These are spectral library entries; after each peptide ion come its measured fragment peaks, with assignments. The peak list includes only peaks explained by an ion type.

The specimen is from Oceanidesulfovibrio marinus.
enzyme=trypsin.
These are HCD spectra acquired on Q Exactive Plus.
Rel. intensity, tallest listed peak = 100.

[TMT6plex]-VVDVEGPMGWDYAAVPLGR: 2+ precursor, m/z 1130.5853
159.09 = 3 <imm W>
175.12 = 10 <y1>
183.15 = 3 <int. PL-CO>
211.14 = 3 <int. PL>
230.17 = 41 <whole tag>
232.14 = 6 <y2>
301.24 = 26 <a1>
329.24 = 58 <b1>
400.31 = 5 <a2>
425.25 = 12 <y4-NH3>
428.31 = 28 <b2>
442.28 = 76 <y4>
541.35 = 9 <y5>
543.33 = 100 <b3>
612.38 = 6 <y6>
614.41 = 3 <a4>
642.40 = 28 <b4>
683.42 = 6 <y7>
743.45 = 6 <a5>
771.44 = 46 <b5>
828.47 = 19 <b6>
846.48 = 44 <y8>
961.51 = 6 <y9>
1028.56 = 4 <a8>
1056.56 = 7 <b8>
1121.58 = 7 <prec-H2O 2+>
1147.59 = 3 <y10>
1204.61 = 6 <y11>
1414.68 = 16 <b11>
1432.70 = 10 <y13>
1489.73 = 25 <y14>
1618.77 = 11 <y15>
1717.84 = 17 <y16>
1818.89 = 10 <b15>
1832.86 = 8 <y17>
1931.93 = 9 <y18>
Confidence: very high

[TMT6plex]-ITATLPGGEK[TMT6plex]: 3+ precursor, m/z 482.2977
155.08 = 22 <int. PG>
159.08 = 2 <int. GE-CO>
187.07 = 2 <int. GE>
212.10 = 8 <int. PGG>
230.17 = 28 <whole tag>
244.16 = 2 <y2-H2O 2+>
315.26 = 5 <a1>
341.15 = 5 <int. PGGE>
343.25 = 13 <b1>
349.71 = 3 <y5-H2O 2+>
358.71 = 100 <y5 2+>
376.28 = 36 <y1>
444.30 = 9 <b2>
487.31 = 2 <y2-H2O>
487.34 = 2 <a3>
505.32 = 8 <y2>
515.34 = 24 <b3>
544.33 = 4 <y3-H2O>
562.34 = 28 <y3>
588.39 = 8 <a4>
598.38 = 37 <b4-H2O>
601.35 = 2 <y4-H2O>
616.39 = 74 <b4>
619.36 = 73 <y4>
701.48 = 6 <a5>
711.46 = 14 <b5-H2O>
716.41 = 36 <y5>
729.47 = 19 <b5>
Confidence: very high